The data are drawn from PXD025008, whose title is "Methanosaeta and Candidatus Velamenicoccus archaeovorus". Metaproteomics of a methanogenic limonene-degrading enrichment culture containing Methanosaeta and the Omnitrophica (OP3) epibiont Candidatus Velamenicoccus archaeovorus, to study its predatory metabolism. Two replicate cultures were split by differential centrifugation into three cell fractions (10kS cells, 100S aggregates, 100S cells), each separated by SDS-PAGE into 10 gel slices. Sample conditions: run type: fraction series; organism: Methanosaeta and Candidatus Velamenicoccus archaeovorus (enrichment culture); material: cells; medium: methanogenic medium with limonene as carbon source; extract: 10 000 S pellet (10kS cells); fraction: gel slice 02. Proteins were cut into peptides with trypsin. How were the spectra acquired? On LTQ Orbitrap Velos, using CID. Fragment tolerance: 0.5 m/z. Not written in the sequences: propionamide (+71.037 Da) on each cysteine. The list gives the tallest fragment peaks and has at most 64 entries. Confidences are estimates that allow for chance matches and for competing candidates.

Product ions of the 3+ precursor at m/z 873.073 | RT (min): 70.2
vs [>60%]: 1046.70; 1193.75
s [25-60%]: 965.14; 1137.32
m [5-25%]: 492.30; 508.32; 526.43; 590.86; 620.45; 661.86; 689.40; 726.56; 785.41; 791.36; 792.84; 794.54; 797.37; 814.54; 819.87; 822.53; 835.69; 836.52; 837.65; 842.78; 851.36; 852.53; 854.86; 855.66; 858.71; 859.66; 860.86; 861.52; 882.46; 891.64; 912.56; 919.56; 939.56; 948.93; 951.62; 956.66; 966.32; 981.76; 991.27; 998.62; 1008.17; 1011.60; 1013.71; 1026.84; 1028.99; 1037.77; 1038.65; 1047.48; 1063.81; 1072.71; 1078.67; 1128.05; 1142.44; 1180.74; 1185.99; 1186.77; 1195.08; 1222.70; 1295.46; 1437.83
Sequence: LDPTVYFDTNEAANDETTQFLGR
Confidence: firm, 99%
Mods: none; Molecular formula: C114H169N29O42; Share of listed intensity explained: 57%; Backbone bonds with an ion: 13 of 22; Observed mass: 2616.197 Da
Assigned peaks:
- y18(2+), 1046.70
- b21(2+), 1193.75
- b20(2+), 1137.32
- y17(2+), 965.14
- y18-H2O(2+), 1037.77
- b5, 526.43
- y7, 822.53
- b6, 689.40
- y4, 492.30
- y21(2+), 1195.08
- b5-H2O, 508.32
- y8 or b8, 951.62
- b7, 836.52
- b20-H2O(2+), 1128.05
- b11, 1295.46
- b19(2+), 1063.81
- y12(2+), 661.86
- y5, 620.45
- b17(2+), 948.93
- y10(2+), 590.86
- y16-H2O(2+), 882.46
- b13, 1437.83
- y16(2+), 891.64
- y13(2+), 726.56
- y10, 1180.74